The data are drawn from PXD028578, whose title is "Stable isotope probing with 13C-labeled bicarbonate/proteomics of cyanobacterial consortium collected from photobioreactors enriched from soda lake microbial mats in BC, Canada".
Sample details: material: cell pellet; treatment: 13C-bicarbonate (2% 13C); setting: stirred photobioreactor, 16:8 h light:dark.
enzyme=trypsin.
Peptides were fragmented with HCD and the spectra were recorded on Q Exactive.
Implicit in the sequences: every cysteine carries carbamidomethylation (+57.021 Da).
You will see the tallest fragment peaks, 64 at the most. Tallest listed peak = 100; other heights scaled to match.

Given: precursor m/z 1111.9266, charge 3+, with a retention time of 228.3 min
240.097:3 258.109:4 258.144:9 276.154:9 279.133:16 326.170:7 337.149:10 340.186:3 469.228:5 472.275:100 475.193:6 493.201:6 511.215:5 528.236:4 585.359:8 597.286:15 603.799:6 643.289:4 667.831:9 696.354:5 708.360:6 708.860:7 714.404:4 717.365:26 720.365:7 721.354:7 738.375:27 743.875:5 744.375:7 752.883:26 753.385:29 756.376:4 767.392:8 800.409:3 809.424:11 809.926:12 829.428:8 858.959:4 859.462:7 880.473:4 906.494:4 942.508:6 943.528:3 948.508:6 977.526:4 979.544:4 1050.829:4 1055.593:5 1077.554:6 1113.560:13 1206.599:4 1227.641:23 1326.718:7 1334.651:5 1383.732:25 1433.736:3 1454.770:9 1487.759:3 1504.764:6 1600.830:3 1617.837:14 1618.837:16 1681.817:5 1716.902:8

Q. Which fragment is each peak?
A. y2 +EK 276.154; y4 +PV 472.275; y5 +I 585.359; y6 +E 714.404; y7 +D 829.428; y8 +L 942.508; y9 +L 1055.593; y11 +N[Deamidated]G 1227.641; y12 +V 1326.718; y13 +G 1383.732; y14 +A 1454.770; y15^2+ +Y 809.424; y16^2+ +V 858.959; b5 528.236; b7 +PL 738.375; b9 +PL 948.508; b10 +E 1077.554; b11 +E 1206.599; b12 +Q 1334.651; b13 +V 1433.736; b14 +A 1504.764; b15 +I 1617.837; b16 +V 1716.902; y2-H2O 258.144; y15-H2O^2+ 800.409; y17-H2O^2+ 906.494; b3-NH3 337.149; b5-NH3 511.215; b7-H2O 720.365; b7-NH3 721.354; b14-NH3 1487.759; b15-NH3 1600.830; int(EQ-H2O) 240.097; int(EQ) 258.109; int(PVE) 326.170; int(PLE) 340.186; int(PLEE) 469.228; int(PLEEQ) 597.286; int(PLEEQV) 696.354; y15^2+ M+1 809.926; y16^2+ M+1 859.462; b15 M+1 1618.837

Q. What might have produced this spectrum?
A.
1. QPQSSPLPLEEQVAIVYAGVN[Deamidated]GLLDEIPVEK, probability 85%

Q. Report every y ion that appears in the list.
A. y2, y4, y5, y6, y7, y8, y9, y11, y12, y13, y14, y15 and y16.